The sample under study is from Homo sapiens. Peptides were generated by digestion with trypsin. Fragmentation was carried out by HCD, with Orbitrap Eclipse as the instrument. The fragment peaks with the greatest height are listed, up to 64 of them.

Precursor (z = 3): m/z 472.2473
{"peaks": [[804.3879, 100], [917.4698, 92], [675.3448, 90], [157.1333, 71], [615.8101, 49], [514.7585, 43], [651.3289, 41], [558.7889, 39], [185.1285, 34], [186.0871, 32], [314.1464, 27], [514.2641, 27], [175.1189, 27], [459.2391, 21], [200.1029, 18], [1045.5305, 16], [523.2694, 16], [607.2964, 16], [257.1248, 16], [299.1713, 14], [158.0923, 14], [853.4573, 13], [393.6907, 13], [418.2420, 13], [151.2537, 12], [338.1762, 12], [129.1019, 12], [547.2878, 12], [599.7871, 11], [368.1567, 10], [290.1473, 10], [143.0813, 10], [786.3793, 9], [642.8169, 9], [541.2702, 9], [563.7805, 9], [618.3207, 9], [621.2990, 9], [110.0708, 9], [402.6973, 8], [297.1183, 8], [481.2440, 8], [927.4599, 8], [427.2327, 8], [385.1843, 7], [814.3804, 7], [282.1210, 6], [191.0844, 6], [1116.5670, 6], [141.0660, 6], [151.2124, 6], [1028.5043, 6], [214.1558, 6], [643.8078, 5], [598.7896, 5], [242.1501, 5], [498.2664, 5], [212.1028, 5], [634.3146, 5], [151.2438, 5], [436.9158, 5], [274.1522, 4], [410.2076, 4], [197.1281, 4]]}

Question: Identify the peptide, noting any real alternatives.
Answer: LANAQLEGAEKDR [99%]

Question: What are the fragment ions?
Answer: 157.1333 -> a2; 158.0923 -> y1-NH3; 175.1189 -> y1; 185.1285 -> b2; 186.0871 -> int(AN); 200.1029 -> int(AQ); 214.1558 -> int(QL-CO); 242.1501 -> int(QL); 257.1248 -> int(ANA); 290.1473 -> y2; 299.1713 -> b3; 314.1464 -> int(NAQ); 338.1762 -> y6^2; 385.1843 -> int(ANAQ); 393.6907 -> y7-H2O^2; 402.6973 -> y7^2; 418.2420 -> y3; 427.2327 -> int(NAQL); 459.2391 -> y8^2; 481.2440 -> b5-NH3; 498.2664 -> b5; 514.2641 -> y9-H2O^2; 514.7585 -> y9-NH3^2; 523.2694 -> y9^2; 547.2878 -> y4; 558.7889 -> y10^2; 607.2964 -> y11-NH3^2; 615.8101 -> y11^2; 618.3207 -> y5; 642.8169 -> y12-NH3^2; 651.3289 -> y12^2; 675.3448 -> y6; 786.3793 -> y7-H2O; 804.3879 -> y7; 917.4698 -> y8; 1028.5043 -> y9-NH3; 1045.5305 -> y9; 1116.5670 -> y10

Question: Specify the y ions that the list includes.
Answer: y1, y2, y3, y4, y5, y6, y7, y8, y9, y10, y11 and y12.